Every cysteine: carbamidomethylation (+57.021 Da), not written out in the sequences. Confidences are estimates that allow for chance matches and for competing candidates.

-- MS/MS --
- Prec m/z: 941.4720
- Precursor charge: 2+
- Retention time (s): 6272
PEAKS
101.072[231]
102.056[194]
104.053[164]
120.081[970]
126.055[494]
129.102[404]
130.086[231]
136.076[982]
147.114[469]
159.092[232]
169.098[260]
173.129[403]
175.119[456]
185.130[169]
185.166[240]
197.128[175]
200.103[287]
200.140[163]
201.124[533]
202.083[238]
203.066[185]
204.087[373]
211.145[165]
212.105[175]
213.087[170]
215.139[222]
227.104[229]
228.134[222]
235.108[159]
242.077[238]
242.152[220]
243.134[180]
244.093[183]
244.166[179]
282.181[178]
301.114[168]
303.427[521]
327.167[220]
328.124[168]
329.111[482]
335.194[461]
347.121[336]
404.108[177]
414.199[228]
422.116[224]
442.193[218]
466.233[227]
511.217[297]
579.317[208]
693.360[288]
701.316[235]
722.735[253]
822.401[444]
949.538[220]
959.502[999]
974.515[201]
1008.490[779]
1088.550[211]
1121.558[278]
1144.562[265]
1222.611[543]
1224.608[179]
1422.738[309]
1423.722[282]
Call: N(+0.98)SGSLSLTLWENLMSTK (prob. 95%)
Chemical formula: C81H132N20O29S; Matched intensity: 34%; Backbone bonds with an ion: 12 of 16; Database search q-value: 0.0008; Source protein: Protein LEG1 homolog (Leg1, Q8C6C9); Position in protein: 303-319; Precursor neutral mass: 1880.929 Da
Fragment matches: y(8) at 1008.49 | y(10) at 1222.61 | b(4)-18 at 329.11 | y(1) at 147.11 | y(3) at 335.19 | y(7) at 822.40 | y(1)-18 at 129.10 | b(4) at 347.12 | y(12) at 1422.74 | y(6) at 693.36 | y(9) at 1121.56 | b(3)-18 at 242.08 | W immonium at 159.09 | y(1)-17 at 130.09 | y(4) at 466.23 | b(5)-18 at 442.19 | y(5) at 579.32 | E immonium at 102.06 | b(2) at 203.07 | M immonium at 104.05

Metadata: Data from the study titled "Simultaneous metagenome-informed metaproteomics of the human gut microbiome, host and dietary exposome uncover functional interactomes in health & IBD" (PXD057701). The study covers Homo sapiens and Mus musculus. Digestion protease: trypsin. MS2 fragmentation method: HCD.